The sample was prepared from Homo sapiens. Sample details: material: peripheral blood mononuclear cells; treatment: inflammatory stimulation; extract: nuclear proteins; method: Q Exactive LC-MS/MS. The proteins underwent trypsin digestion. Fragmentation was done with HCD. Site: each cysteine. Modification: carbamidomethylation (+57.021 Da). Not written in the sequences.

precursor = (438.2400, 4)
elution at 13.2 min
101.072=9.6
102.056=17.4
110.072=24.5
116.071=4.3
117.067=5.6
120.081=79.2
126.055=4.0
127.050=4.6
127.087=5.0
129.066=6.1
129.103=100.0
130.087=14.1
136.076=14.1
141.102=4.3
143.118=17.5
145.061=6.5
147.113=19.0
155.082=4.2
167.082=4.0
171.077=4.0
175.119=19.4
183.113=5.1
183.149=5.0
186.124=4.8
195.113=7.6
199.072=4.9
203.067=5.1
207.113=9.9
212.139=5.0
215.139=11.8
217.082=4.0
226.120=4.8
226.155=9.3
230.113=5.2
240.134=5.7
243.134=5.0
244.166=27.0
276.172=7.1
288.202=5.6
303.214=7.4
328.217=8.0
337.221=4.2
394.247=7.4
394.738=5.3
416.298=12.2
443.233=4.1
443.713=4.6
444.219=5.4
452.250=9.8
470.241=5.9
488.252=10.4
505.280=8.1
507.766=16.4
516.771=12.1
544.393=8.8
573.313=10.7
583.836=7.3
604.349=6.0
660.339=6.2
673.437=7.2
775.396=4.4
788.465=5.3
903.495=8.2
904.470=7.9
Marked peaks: 147.113 -> y1, 303.214 -> y2, 416.298 -> y3, 544.393 -> y4, 673.437 -> y5, 337.221 -> y5^2, 788.465 -> y6, 394.738 -> y6^2, 903.495 -> y7, 452.250 -> y7^2, 516.771 -> y8^2, 573.313 -> y9^2, 276.172 -> b2, 129.103 -> y1-18, 130.087 -> y1-17, 328.217 -> y5-18^2, 507.766 -> y8-18^2, 488.252 -> b4-18, 102.056 -> immonium E, 120.081 -> immonium F
Peptide call: KFTQ[Deamidated]VLEDDEKIRK [70%]; KFTQVLEDDEKIRK via the M+1 peak [30%]
A deamidated peptide is hard to tell from a heavier isotope of the unmodified one.
Measured neutral mass: 1748.931 Da